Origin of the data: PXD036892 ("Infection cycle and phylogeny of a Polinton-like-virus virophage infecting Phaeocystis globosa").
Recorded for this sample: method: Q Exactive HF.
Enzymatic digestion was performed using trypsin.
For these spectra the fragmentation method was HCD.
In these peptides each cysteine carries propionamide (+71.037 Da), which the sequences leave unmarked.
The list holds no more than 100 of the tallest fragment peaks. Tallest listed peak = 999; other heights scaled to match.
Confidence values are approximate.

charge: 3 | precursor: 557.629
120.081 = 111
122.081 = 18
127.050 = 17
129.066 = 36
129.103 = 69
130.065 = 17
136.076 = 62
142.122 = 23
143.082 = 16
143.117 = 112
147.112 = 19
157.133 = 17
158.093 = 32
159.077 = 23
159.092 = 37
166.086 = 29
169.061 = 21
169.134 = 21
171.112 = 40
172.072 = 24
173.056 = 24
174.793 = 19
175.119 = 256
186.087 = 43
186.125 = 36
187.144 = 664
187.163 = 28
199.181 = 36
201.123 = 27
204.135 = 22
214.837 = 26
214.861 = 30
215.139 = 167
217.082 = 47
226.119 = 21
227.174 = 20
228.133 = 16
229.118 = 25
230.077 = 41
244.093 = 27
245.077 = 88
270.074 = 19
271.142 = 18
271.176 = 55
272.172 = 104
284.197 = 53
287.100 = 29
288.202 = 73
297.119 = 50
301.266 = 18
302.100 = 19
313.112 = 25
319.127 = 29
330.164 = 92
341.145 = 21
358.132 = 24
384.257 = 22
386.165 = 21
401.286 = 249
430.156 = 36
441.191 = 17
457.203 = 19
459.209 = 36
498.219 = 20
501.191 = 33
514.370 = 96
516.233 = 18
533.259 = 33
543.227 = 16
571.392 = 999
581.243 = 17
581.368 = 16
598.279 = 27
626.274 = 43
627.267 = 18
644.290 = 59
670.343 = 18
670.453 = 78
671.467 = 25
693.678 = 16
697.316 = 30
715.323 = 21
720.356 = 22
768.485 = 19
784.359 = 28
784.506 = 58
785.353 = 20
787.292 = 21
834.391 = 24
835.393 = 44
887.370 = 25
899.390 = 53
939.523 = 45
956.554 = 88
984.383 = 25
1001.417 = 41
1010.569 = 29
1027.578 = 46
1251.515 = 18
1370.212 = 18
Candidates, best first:
1. TLDEGQAGDNVGILIR, weak
2. TLDEGQAGDNVGILLR, weak
Leucine and isoleucine cannot be told apart here.
Observed mass: 1669.865 Da
Interpreted peaks (best match):
ion	m/z
int. AG	129.066
int. GI-CO	143.117
y1-NH3	158.093
int. GI	171.112
int. GD	173.056
y1	175.119
int. GQ	186.087
a2	187.144
int. IL-CO	199.181
int. LD-CO	201.123
b2	215.139
int. DE-CO	217.082
int. IL	227.174
int. LD	229.118
int. DN	230.077
int. AGD	244.093
int. DE	245.077
int. NVG	271.142
y2-NH3	271.176
int. GIL	284.197
int. GDN	287.100
y2	288.202
int. DEG	302.100
b3	330.164
y3-NH3	384.257
int. EGQA	386.165
y3	401.286
int. DEGQ	430.156
b4-H2O	441.191
b4	459.209
b5-H2O	498.219
y4	514.370
b5	516.233
y5	571.392
b6-H2O	626.274
b6-NH3	627.267
b6	644.290
y6	670.453
b7-H2O	697.316
b7	715.323
y14-NH3++	720.356
y7	784.506
b9	887.370
y9-NH3	939.523
y9	956.554
b10-NH3	984.383
b10	1001.417
y10-NH3	1010.569
y10	1027.578